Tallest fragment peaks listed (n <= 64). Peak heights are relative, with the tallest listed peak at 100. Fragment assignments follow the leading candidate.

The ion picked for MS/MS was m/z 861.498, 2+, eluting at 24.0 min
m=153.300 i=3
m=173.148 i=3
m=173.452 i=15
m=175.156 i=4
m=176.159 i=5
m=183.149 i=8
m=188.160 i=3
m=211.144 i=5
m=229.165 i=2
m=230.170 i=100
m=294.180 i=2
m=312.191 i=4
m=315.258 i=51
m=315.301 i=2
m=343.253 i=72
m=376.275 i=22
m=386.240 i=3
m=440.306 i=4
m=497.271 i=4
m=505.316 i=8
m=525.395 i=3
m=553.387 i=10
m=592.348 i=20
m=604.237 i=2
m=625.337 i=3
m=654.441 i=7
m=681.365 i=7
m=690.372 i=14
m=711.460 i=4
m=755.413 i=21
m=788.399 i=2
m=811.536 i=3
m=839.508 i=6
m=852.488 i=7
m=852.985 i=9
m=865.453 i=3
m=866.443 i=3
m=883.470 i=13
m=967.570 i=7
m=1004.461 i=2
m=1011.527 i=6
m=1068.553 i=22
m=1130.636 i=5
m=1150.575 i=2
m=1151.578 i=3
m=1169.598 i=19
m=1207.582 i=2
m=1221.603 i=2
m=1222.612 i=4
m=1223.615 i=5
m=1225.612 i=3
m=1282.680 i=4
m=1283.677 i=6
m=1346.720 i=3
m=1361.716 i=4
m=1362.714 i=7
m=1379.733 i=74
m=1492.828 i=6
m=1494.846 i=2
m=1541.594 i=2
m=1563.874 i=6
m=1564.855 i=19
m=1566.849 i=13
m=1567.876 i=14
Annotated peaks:
y1	376.275
y2	505.316
y3	592.348
y4	755.413
y5	883.470
y6	1011.527
y7	1068.553
y8	1169.598
y9	1282.680
y10	1379.733
y10^2	690.372
b1	343.253
b2	440.306
b3	553.387
b4	654.441
b5	711.460
b6	839.508
b7	967.570
b8	1130.636
b10	1346.720
y5-18	865.453
y5-17	866.443
y8-18	1151.578
y10-18	1361.716
y10-17	1362.714
y10-18^2	681.365
a1	315.258
a3	525.395
prec-18^2	852.488
prec-17^2	852.985
PL-28 internal	183.149
PL internal	211.144
PLT-18 internal	294.180
PLT internal	312.191
PLTGQ internal	497.271
cleaved tag	230.170
y9 M+1	1283.677
Top candidate: [TMT6plex]-LPLTGQQYSEK[TMT6plex]
Estimated confidence: 99%
Modified residues: a TMT 6/10/11-plex tag on the N-terminus and a TMT 6/10/11-plex tag on K11
Monoisotopic mass: 1720.9765 Da
Share of listed intensity explained: 81%
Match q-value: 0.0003
Neutral mass: 1720.981 Da

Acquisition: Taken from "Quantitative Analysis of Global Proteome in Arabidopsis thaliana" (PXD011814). The sample was sourced from Arabidopsis thaliana. Liquid nitrogen grinding, urea lysis, TCA precipitation, trypsin digestion, TMT 6-plex labelling, high pH RP-HPLC into 18 fractions, nanoLC-MS/MS on Q Exactive with EASY-nLC 1000. The sample: material: seedling. Protein digestion was performed with trypsin. Data were collected with HCD fragmentation on Q Exactive.